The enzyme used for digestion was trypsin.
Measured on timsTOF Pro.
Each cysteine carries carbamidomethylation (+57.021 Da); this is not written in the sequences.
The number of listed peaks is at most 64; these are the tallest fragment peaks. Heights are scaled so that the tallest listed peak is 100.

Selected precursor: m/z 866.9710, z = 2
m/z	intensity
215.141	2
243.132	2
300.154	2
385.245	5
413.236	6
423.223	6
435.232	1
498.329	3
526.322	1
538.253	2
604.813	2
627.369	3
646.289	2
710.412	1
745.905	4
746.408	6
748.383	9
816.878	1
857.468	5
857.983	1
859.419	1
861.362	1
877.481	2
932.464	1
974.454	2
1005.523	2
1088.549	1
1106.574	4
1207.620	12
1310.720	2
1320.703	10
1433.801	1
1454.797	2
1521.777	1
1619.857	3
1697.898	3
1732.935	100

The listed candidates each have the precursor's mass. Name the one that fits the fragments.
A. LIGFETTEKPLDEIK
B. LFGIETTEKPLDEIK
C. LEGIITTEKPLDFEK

Candidate C. How many b and y ions does each candidate match? 1 for A, 1 for B and 17 for C.

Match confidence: 99%
Peaks accounted for: 215.141 [a2]; 243.132 [b2]; 300.154 [b3]; 385.245 [a4]; 413.236 [b4]; 423.223 [y3]; 498.329 [a5]; 526.322 [b5]; 538.253 [y4]; 627.369 [b6]; 710.412 [b7-H2O]; 745.905 [y13²⁺]; 746.408 [y13²⁺ 13C]; 748.383 [y6]; 857.468 [b8]; 857.983 [precursor-H2O²⁺]; 1005.523 [y8]; 1088.549 [y9-H2O]; 1106.574 [y9]; 1207.620 [y10]; 1310.720 [b12]; 1320.703 [y11]; 1433.801 [y12]; 1619.857 [y14]; 1732.935 [precursor]